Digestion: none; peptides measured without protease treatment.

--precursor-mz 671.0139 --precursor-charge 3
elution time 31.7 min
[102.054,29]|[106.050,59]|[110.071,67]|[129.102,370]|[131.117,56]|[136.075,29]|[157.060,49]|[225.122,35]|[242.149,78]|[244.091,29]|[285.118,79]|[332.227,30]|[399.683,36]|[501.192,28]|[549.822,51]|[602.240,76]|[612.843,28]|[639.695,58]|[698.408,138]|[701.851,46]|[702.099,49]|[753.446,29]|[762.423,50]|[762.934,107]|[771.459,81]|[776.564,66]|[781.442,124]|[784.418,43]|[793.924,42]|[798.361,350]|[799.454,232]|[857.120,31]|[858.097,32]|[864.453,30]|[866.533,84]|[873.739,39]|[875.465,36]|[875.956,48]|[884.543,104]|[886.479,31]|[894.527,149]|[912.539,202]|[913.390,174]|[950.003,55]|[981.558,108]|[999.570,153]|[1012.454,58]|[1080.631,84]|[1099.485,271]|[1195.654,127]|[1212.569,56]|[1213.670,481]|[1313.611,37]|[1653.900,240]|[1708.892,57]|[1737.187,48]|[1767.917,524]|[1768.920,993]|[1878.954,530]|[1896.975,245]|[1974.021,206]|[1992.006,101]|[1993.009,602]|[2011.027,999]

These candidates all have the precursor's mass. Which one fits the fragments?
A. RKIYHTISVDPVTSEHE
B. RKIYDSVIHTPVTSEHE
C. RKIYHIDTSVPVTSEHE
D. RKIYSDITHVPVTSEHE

RKIYHTISVDPVTSEHE, choice A. Number of matched b and y ions: 16 for A, 7 for B, 9 for C and 7 for D.

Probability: 0.98
Peak identities: 285.12 y2 | 501.19 y4 | 602.24 y5 | 798.36 y7 | 399.68 y7++ | 913.39 y8 | 1012.45 y9 | 1099.49 y10 | 1212.57 y11 | 1313.61 y12 | 698.41 b5 | 799.45 b6 | 912.54 b7 | 999.57 b8 | 549.82 b9++ | 1213.67 b10 | 781.44 b6-H2O | 894.53 b7-H2O | 981.56 b8-H2O | 1080.63 b9-H2O | 1195.65 b10-H2O | 1708.89 b15-H2O | 771.46 a6 | 884.54 a7 | 2011.03 precursor | 102.05 immonium E | 110.07 immonium H | 136.08 immonium Y